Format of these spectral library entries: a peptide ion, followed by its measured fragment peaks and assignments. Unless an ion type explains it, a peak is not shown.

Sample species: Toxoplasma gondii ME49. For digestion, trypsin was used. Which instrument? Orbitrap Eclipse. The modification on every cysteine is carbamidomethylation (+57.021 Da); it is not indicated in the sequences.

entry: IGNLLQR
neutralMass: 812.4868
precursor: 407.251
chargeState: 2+
productMz: [86.096, 87.055, 112.087, 143.118, 171.113, 175.119, 257.164, 285.156, 286.155, 303.179, 399.236, 416.263, 529.347, 626.364, 643.390, 683.385, 700.411]
rel_int: [100, 5, 2, 3, 8, 16, 2, 9, 57, 8, 2, 14, 11, 3, 23, 13, 71]
assignment: ["imm(L/I)", "imm(N)", "imm(R-NH3)", "a2", "b2", "y1", "a3", "b3", "y2-NH3", "y2", "y3-NH3", "y3", "y4", "y5-NH3", "y5", "y6-NH3", "y6"]
Confidence: very high, 99%

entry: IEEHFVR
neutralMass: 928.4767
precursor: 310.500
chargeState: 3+
productMz: [84.044, 86.096, 102.054, 110.071, 112.087, 120.080, 158.092, 175.119, 219.149, 247.145, 249.098, 257.137, 267.109, 274.187, 279.661, 285.135, 404.228, 421.256, 558.315]
rel_int: [24, 97, 15, 100, 5, 54, 7, 48, 14, 5, 15, 5, 6, 19, 27, 9, 5, 57, 15]
assignment: ["imm(E-H2O)", "imm(L/I)", "imm(E)", "imm(H)", "imm(R-NH3)", "imm(F)", "y1-NH3", "y1", "int FV-CO", "int FV", "int EH-H2O", "int HF-CO", "int EH", "y2", "y4^2", "int HF", "y3-NH3", "y3", "y4"]
Confidence: very high, 98%